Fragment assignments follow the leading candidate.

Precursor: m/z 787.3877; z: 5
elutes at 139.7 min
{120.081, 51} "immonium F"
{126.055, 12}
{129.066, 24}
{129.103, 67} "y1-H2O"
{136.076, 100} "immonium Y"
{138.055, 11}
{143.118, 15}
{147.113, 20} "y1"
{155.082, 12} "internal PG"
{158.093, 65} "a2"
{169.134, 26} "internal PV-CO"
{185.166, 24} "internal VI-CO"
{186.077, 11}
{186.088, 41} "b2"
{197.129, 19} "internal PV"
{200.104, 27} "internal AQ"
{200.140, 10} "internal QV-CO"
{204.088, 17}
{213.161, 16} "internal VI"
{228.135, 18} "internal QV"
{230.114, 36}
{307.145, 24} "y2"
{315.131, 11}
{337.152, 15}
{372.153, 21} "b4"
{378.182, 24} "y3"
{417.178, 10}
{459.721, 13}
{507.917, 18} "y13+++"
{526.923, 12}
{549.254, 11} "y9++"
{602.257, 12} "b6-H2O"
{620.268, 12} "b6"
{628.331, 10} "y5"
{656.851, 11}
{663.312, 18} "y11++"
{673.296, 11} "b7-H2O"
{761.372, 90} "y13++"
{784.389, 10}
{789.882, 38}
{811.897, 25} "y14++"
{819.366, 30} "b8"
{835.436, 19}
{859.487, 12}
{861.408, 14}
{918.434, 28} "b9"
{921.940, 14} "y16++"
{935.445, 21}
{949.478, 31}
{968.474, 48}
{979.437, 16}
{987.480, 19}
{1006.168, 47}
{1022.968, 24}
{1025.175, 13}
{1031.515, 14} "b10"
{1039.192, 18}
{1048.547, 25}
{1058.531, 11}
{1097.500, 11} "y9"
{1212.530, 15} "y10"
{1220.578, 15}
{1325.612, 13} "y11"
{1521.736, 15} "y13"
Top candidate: [+57.0215]-GAADFTAQVIVLNHPGQISNGYTPVLDC[+57.0215]HTAHIAC[+57.0215]K
Match confidence: 35%

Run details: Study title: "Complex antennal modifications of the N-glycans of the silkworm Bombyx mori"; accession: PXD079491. The sample was taken from Bombyx mori. Sample details: extract: HILIC glycopeptide enrichment, trypsin in-solution digest. The peptides come from proteins digested with trypsin. Spectra from Q Exactive HF, fragmentation method HCD.